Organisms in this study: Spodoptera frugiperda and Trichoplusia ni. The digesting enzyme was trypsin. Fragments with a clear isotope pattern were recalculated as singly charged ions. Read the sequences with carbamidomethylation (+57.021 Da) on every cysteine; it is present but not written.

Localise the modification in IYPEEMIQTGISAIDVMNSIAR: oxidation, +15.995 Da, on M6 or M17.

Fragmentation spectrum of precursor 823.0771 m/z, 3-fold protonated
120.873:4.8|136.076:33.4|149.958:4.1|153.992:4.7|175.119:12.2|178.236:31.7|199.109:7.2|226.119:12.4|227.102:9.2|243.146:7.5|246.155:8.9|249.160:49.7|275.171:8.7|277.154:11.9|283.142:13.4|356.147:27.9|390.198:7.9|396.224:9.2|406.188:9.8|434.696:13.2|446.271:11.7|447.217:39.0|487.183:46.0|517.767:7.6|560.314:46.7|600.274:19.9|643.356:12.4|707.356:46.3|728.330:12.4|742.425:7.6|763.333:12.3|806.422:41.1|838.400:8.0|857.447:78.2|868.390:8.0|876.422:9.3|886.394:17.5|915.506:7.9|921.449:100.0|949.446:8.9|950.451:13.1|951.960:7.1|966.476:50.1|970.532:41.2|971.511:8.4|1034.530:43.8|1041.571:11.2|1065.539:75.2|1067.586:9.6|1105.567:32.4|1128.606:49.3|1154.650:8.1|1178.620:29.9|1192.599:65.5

What is seen for y6+ at 707.356, y8+ at 921.449 and y11+ at 1192.599 fits M17 and does not fit M6. M17 is the modified position, so the peptide reads IYPEEMIQTGISAIDVM[Oxidation]NSIAR.

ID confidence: 99%
Matched peaks: 136.076 (imm(Y)); 175.119 (y1+); 199.109 (PE-CO internal); 227.102 (PE internal); 246.155 (y2+); 249.160 (a2+); 277.154 (b2+); 356.147 (PEE internal); 446.271 (y4+); 487.183 (PEEM internal); 517.767 (y9++); 560.314 (y5+); 600.274 (PEEMI internal); 643.356 (y6-CH4SO+); 707.356 (y6+); 728.330 (PEEMIQ internal); 742.425 (y7-CH4SO+); 763.333 (b6+); 806.422 (y7+); 857.447 (y8-CH4SO+); 876.422 (b7+); 921.449 (y8+); 970.532 (y9-CH4SO+); 1034.530 (y9+); 1041.571 (y10-CH4SO+); 1105.567 (y10+); 1128.606 (y11-CH4SO+); 1192.599 (y11+)